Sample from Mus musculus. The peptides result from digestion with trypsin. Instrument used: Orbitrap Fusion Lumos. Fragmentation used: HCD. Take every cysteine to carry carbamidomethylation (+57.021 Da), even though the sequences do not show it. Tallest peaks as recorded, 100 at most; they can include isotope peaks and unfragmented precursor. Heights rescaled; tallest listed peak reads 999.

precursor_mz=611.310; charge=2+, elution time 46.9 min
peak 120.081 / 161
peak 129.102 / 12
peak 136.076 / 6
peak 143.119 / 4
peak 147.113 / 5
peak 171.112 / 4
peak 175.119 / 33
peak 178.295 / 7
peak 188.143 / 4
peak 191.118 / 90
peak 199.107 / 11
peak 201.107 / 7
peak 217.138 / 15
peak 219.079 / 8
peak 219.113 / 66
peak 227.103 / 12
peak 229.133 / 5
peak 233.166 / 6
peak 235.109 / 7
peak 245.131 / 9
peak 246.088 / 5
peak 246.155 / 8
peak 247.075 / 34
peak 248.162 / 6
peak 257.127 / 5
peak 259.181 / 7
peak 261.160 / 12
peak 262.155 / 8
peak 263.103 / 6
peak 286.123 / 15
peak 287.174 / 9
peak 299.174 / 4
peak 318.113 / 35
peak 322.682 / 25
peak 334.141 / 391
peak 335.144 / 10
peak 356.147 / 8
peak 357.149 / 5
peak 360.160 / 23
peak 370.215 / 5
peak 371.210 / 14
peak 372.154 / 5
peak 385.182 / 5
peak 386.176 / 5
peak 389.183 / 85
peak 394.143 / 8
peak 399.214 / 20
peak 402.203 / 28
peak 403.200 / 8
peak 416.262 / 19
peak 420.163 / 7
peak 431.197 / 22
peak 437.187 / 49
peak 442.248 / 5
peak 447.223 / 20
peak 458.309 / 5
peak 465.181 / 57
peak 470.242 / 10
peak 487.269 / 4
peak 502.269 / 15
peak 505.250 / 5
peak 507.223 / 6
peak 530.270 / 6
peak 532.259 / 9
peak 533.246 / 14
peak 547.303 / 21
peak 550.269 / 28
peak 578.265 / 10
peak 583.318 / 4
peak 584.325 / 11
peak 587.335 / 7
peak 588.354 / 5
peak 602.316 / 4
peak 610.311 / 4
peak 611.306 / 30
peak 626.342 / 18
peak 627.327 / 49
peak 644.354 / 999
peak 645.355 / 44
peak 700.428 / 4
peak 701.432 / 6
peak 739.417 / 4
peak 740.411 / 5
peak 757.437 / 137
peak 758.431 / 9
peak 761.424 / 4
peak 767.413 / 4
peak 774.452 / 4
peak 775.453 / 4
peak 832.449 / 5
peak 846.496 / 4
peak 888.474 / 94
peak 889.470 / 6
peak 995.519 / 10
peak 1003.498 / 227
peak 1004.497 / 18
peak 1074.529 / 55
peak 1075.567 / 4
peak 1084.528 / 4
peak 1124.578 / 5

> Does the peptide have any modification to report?
No, none to report.

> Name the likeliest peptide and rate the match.
FADMIPMGLAR (prob. 99%)

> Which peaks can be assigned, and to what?
120.081 immonium F, 143.119 internal GL-CO, 171.112 internal GL, 175.119 y1, 191.118 a2, 217.138 internal MI-CO, 219.079 internal DM-CO, 219.113 b2, 229.133 y2-NH3, 245.131 internal MI, 246.155 y2, 247.075 internal DM, 286.123 internal PMG, 318.113 internal ADM, 322.682 y6++, 334.141 b3, 335.144 b3 M+1, 360.160 internal DMI, 416.262 y4, 431.197 internal ADMI, 437.187 a4, 465.181 b4, 470.242 internal PMGLA, 530.270 y5-NH3, 547.303 y5, 550.269 a5, 578.265 b5, 611.306 precursor++, 627.327 y6-NH3, 644.354 y6, 645.355 y6 M+1, 740.411 y7-NH3, 757.437 y7, 888.474 y8, 889.470 y8 M+1, 1003.498 y9, 1004.497 y9 M+1